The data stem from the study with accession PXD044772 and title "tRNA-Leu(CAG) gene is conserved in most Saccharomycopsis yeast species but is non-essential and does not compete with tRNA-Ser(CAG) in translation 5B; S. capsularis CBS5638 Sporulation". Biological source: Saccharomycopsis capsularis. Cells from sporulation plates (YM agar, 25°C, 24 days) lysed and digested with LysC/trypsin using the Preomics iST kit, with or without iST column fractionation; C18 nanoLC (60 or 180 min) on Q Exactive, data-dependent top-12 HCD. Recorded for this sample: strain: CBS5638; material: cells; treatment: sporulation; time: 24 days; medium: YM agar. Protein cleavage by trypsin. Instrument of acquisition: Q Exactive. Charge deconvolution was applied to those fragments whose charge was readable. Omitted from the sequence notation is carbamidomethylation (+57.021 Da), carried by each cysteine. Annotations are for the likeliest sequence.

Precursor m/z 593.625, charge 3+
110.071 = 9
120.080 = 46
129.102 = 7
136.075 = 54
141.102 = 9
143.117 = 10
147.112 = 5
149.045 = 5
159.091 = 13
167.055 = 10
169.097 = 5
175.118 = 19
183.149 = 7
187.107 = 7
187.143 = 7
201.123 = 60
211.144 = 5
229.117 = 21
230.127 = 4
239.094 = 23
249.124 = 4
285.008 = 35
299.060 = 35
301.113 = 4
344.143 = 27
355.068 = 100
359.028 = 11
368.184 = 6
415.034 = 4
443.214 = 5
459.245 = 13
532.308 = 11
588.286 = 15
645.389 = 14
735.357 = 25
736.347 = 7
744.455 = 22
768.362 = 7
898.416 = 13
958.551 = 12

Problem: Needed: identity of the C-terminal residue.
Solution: Arginine [R].

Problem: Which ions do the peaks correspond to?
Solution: 175.118 (y1), 459.245 (y3), 230.127 (y3(2+)), 588.286 (y4), 735.357 (y5), 368.184 (y5(2+)), 898.416 (y6), 211.144 (b2), 768.362 (b7), 183.149 (a2), 301.113 (internal-NGE), 110.071 (imm H), 120.080 (imm F), 136.075 (imm Y), 159.091 (imm W)

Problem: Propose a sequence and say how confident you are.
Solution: LPAWNGELYFEFHR
Estimated confidence: firm, 99%

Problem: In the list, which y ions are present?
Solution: y1, y3, y4, y5 and y6.

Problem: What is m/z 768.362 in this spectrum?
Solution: Peak at m/z 768.362, assigned b7: the first 7 residues (LPAWNGE), charge 1+.

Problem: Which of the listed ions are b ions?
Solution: b2 and b7.

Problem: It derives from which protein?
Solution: Alpha-mannosidase (DASC09_052720, A0AAV5QSU6, Saccharomycopsis crataegensis), residues 563 to 576.